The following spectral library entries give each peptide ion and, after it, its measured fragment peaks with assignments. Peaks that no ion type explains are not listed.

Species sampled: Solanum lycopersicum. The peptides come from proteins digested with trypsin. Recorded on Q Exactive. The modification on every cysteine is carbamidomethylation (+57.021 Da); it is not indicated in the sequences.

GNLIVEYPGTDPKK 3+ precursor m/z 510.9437
  129.10,45 y1-H2O
  130.09,13 y1-NH3
  136.08,62 immonium Y
  147.11,24 y1
  155.04,25 b2-NH3
  172.07,80 b2
  257.16,10 a3
  275.21,4 y2
  285.16,31 b3
  342.20,15 IVE internal
  371.16,33 PGTD internal
  371.71,22 y7^2
  372.26,73 y3
  453.24,7 y8^2
  596.30,8 PGTDPK internal
  645.36,20 y6
  724.39,5 y7-H2O
  742.41,100 y7
  905.47,29 y8
  1016.51,4 y9-H2O
  1034.52,23 y9
  1133.59,9 y10
Posterior probability: 99%

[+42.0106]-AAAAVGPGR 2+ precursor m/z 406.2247
  112.09,3 immonium R-NH3
  114.06,4 b1
  115.09,12 AA-CO internal
  143.08,17 AA internal
  155.08,3 GP internal
  157.10,5 a2
  157.11,3 y1-H2O
  158.09,11 y1-NH3
  175.12,43 y1
  185.09,100 b2
  212.10,3 GPG internal
  214.12,9 AAA internal
  228.13,18 a3
  242.15,3 AAV internal
  256.13,95 b3
  312.17,16 y3-NH3
  327.17,23 b4
  329.19,22 y3
  369.19,22 y4-NH3
  386.21,96 y4
  485.28,68 y5
  556.32,67 y6
  627.36,30 y7
Posterior probability: 99%

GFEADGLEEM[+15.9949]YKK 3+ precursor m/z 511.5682
  120.08,100 immonium F
  129.10,43 y1-H2O
  130.09,21 y1-NH3
  136.08,39 immonium Y
  147.11,30 y1
  177.10,77 a2
  187.07,3 AD internal
  205.10,14 b2
  244.09,3 ADG internal
  275.21,4 y2
  286.14,3 DGL internal
  292.16,3 YK internal
  413.20,3 y6-H2O^2
  507.26,4 y8^2
  585.31,3 y4
  650.36,4 y5-CH4SO
  714.36,8 y5
  779.40,12 y6-CH4SO
  843.39,14 y6
  1128.53,3 y9
Posterior probability: 99%

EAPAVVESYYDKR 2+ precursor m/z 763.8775
  136.08,3 immonium Y
  141.10,20 AP-CO internal
  169.10,56 AP internal
  173.09,11 a2
  175.12,22 y1
  183.08,3 b2-H2O
  201.09,8 b2
  240.14,3 APA internal
  268.17,39 PAV internal
  280.13,15 b3-H2O
  298.14,8 b3
  303.21,55 y2
  351.17,16 b4-H2O
  367.23,9 PAVV internal
  369.18,13 b4
  418.24,2 y3
  450.23,4 b5-H2O
  468.25,8 b5
  496.28,4 PAVVE internal
  579.80,12 y9^2
  581.30,8 y4
  615.31,4 y10^2
  663.84,48 y11^2
  744.37,10 y5
  831.40,40 y6
  942.43,4 y7-H2O
  943.41,3 y7-NH3
  960.44,64 y7
  1042.48,3 y8-NH3
  1059.51,100 y8
  1158.58,33 y9
  1229.61,21 y10
  1326.68,16 y11
Posterior probability: 99%